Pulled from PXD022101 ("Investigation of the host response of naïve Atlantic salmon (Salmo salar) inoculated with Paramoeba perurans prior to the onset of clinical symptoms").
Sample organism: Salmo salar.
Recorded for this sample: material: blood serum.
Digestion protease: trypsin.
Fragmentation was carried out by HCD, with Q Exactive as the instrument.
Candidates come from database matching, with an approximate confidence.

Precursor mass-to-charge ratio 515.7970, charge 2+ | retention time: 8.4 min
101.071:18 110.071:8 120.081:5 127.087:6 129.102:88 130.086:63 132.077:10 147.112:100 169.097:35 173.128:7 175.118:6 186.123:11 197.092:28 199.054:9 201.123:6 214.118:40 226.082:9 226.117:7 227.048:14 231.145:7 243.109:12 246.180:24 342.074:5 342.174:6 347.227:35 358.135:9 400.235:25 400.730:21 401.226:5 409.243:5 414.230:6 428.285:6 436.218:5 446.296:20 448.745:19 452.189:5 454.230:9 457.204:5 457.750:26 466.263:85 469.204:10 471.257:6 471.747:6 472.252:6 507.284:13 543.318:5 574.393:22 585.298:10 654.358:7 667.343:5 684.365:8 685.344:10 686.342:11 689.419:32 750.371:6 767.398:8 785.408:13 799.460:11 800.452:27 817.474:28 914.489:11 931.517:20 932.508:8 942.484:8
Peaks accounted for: 147.112 [y1 +K]; 246.180 [y2 +V]; 347.227 [y3 +T]; 446.296 [y4 +V]; 574.393 [y5 +K]; 689.419 [y6 +D]; 817.474 [y7 +Q]; 409.243 [y7(2+)]; 931.517 [y8 +N]; 466.263 [y8(2+)]; 214.118 [b2 +VN]; 342.174 [b3 +Q]; 457.204 [b4 +D]; 585.298 [b5 +K]; 684.365 [b6 +V]; 785.408 [b7 +T]; 129.102 [y1-H2O]; 130.086 [y1-NH3]; 428.285 [y4-H2O]; 799.460 [y7-H2O]; 800.452 [y7-NH3]; 400.235 [y7-H2O(2+)]; 400.730 [y7-NH3(2+)]; 914.489 [y8-NH3]; 457.750 [y8-NH3(2+)]; 197.092 [b2-NH3]; 667.343 [b6-NH3]; 767.398 [b7-H2O]; 186.123 [a2]; 507.284 [precursor-NH3(2+)]; 173.128 [int VT-CO]; 201.123 [int VT]; 243.109 [int NQ]; 358.135 [int NQD]; 471.257 [int QDKV]; 101.071 [imm Q]
Leading candidate: VNQDKVTVK [99%]
Elemental formula: C44H79N13O15 | Theoretical neutral mass: 1029.5819 Da | Explained intensity: 77% | Protein match: C3/C5 convertase (si:ch1073-280e3.1, A0A1S3NRD5) | Protein positions: 571-579 | Species: Salmo salar | Residues the ladder does not order: none